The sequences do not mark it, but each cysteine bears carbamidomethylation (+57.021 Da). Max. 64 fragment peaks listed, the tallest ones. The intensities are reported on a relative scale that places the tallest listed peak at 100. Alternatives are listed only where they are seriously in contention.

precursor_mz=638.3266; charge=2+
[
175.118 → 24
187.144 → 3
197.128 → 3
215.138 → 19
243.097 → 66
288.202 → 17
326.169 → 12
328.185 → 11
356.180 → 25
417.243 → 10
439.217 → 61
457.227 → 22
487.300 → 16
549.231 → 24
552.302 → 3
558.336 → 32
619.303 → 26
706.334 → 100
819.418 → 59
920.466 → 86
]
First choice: [Acetyl]-AELTISSDEIR, almost certain, 99%
Mods: acetylation on the N-terminus; Molecular formula: C53H90N14O22; Error: +2.5 ppm; Intensity explained: 86%; Cleavages seen: 8 of 10; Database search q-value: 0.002; Neutral mass: 1274.639 Da; Order not shown by the fragments: A1-E2, S7-D8
Fragment matches:
  175.118 y1
  288.202 y2
  417.243 y3
  619.303 y5
  706.334 y6
  819.418 y7
  920.466 y8
  243.097 b2
  356.180 b3
  457.227 b4
  439.217 b4-H2O
  552.302 b5-H2O
  328.185 a3
  187.144 internal-LT-CO
  197.128 internal-LT-H2O
  215.138 internal-LT

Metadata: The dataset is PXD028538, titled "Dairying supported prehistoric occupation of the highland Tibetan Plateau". Experimental condition: extract: SP3 protein extraction, tryptic peptides. Protein cleavage by trypsin. MS used: Q Exactive.